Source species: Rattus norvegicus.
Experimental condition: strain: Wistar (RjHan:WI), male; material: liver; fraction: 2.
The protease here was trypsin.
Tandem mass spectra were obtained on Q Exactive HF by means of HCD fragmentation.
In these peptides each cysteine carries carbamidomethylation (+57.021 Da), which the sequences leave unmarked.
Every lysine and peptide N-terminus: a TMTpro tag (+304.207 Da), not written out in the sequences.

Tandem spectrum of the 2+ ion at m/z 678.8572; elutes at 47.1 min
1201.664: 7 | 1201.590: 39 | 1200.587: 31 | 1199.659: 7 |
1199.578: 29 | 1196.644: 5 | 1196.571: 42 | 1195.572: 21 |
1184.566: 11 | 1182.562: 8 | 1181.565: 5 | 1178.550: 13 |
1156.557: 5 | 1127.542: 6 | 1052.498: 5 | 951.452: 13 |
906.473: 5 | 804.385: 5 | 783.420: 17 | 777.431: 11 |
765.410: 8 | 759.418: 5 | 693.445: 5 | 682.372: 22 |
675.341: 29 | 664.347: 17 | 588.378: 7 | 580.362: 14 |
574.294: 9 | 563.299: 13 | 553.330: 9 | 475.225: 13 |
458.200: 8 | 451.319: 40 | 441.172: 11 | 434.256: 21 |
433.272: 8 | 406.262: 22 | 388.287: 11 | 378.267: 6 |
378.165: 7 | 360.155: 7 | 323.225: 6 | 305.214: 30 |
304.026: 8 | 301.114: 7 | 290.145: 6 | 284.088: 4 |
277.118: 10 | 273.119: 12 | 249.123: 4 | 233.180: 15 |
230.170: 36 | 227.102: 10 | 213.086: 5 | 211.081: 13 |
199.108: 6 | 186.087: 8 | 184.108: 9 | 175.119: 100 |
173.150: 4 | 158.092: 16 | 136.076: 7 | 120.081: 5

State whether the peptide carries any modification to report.
No.

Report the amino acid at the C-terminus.
R, that is, arginine.

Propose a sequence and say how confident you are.
1. TFETVGQDR | 0.99

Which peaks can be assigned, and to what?
y1+: 175.119
whole tag: 305.214
y6+: 675.341
b1+: 406.262
b3+: 682.372
b4+: 783.420
y1-NH3+: 158.092
y4+: 475.225
y8+: 951.452
y2-NH3+: 273.119
b2+: 553.330
y5+: 574.294
b4-H2O+: 765.410
y4-NH3+: 458.200
internal FET-H2O: 360.155
internal FET: 378.165
internal GQD: 301.114
y2+: 290.145
a1+: 378.267
imm(F): 120.081
y7+: 804.385